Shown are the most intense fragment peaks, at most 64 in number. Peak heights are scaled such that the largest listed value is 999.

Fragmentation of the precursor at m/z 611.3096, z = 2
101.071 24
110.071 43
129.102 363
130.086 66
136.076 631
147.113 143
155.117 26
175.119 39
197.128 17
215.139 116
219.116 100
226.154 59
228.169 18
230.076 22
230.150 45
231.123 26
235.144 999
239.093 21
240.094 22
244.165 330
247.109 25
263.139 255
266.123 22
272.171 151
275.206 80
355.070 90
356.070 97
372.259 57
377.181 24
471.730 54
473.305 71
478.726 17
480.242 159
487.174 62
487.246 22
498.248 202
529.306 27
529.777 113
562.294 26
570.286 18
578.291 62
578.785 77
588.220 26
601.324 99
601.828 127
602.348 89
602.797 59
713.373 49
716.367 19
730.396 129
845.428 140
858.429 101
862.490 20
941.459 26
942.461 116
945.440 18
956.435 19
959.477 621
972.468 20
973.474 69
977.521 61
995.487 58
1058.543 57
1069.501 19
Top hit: YVNDQETKPK
Match confidence: firm
Modified residues: none | Chemical formula: C53H84N14O19 | Calculated monoisotopic mass: 1220.6037 Da | Error: +0.8 ppm | Cleavages seen: 8 of 9 | Protein match: Mitotic checkpoint protein BUB3 (100123393, A0A7M7HHH2) | Species: Nasonia vitripennis | Observed mass: 1220.605 Da | Order not fixed by the main ion series: D4-Q5
Labelled peaks:
101.071  immonium Q
129.102  y1-H2O
130.086  y1-NH3
136.076  immonium Y
147.113  y1
226.154  y2-H2O
230.076  int(ND)
230.150  int(TK)
235.144  a2
244.165  y2
263.139  b2
372.259  y3
377.181  b3
471.730  y8-NH3++
473.305  y4
480.242  y8++
487.174  int(NDQE)
487.246  int(QETK)
529.777  y9++
602.348  y5
602.797  p-NH3++
713.373  y6-NH3
845.428  y7
941.459  y8-H2O
959.477  y8
1058.543  y9

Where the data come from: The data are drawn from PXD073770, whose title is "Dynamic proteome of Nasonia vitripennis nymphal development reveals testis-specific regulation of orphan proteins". Taxon: Nasonia vitripennis. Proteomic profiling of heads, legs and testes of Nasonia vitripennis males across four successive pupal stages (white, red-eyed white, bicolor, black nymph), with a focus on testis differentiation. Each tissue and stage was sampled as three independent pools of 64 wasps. Digestion was done with trypsin. The mass spectrometer was Q Exactive HF.